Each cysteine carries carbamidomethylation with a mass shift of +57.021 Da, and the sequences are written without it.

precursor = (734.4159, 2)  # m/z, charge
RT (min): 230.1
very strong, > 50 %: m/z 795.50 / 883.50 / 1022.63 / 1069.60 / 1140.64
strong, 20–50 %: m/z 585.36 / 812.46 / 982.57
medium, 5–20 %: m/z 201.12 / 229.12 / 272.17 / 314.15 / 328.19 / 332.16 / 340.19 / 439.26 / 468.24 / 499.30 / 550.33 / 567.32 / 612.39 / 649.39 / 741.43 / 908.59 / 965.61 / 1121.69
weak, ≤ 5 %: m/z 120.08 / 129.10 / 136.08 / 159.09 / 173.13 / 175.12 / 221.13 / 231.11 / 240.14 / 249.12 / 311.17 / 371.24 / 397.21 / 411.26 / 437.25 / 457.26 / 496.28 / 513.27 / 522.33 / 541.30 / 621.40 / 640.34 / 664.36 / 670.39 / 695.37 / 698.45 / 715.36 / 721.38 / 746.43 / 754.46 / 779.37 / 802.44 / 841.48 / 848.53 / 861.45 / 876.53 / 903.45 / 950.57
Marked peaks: 175.12 y1+ +R; 272.17 y2+ +P; 371.24 y3+ +V; 499.30 y4+ +Q; 612.39 y5+ +L; 741.43 y6+ +E; 812.46 y7+ +A; 883.50 y8+ +A; 982.57 y9+ +V; 1069.60 y10+ +S; 1140.64 y11+ +A; 229.12 b2+ +DL; 328.19 b3+ +V; 468.24 b5-H2O+; 201.12 a2+
Possible identities:
1. DLVASVAAELQVPR (confidence 99%)
Chemical formula: C64H110N18O21
Mass error: +5.4 ppm
Explained intensity: 53%
Bond coverage: 12 of 13
Protein: DNA-binding protein HU, putative (BN1205_068750, B9Q8C4)
Taxon: Toxoplasma gondii
Precursor neutral mass: 1466.817 Da

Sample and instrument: Organisms in this study: Homo sapiens and Toxoplasma gondii RH. The sample was digested using trypsin. Which instrument? Q Exactive HF.